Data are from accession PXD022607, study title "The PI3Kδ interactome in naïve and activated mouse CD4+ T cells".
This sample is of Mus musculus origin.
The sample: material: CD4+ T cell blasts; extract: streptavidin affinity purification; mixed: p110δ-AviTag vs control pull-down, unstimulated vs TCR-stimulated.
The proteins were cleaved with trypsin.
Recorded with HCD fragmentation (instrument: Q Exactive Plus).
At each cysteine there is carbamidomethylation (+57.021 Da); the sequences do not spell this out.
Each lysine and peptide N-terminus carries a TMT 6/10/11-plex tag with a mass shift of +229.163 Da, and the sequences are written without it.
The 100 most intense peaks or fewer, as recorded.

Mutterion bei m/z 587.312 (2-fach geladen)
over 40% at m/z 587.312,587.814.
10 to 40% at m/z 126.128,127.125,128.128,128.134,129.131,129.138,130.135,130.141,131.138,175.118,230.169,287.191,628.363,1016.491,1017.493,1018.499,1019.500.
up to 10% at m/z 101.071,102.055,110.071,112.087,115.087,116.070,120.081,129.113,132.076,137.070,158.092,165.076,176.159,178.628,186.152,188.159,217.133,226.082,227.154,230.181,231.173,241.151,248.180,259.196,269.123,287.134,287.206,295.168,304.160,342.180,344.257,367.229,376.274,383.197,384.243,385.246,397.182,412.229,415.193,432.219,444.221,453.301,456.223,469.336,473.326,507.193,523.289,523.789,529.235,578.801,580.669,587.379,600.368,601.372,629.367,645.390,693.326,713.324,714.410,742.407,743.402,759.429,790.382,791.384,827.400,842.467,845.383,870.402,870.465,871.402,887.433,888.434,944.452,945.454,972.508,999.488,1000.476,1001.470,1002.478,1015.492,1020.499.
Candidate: GPPFNQER
Confidence: almost certain
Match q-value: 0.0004; Organism: Mus musculus; Measured neutral mass: 1172.609 Da
Explained peaks:
175.118 → y1
304.160 → y2
432.219 → y3
693.326 → y5
790.382 → y6
887.433 → y7
444.221 → y7++
287.191 → b1
384.243 → b2
628.363 → b4
742.407 → b5
870.465 → b6
158.092 → y1-NH3
287.134 → y2-NH3
415.193 → y3-NH3
529.235 → y4-NH3
870.402 → y7-NH3
259.196 → a1
453.301 → a3
600.368 → a4
714.410 → a5
842.467 → a6
578.801 → precursor-NH3++
587.312 → precursor++
342.180 → PPF internal
456.223 → PPFN internal
713.324 → PPFNQE internal
101.071 → imm Q
102.055 → imm E
112.087 → imm R-NH3
120.081 → imm F
129.113 → imm R
230.169 → whole tag
126.128 → reporter ion
127.125 → reporter ion
128.128 → reporter ion
128.134 → reporter ion
129.131 → reporter ion
129.138 → reporter ion
130.135 → reporter ion
130.141 → reporter ion
131.138 → reporter ion
231.173 → whole tag M+1
385.246 → b2 M+1
587.814 → precursor++ M+1
601.372 → a4 M+1
629.367 → b4 M+1
791.384 → y6 M+1
871.402 → y7-NH3 M+1
888.434 → y7 M+1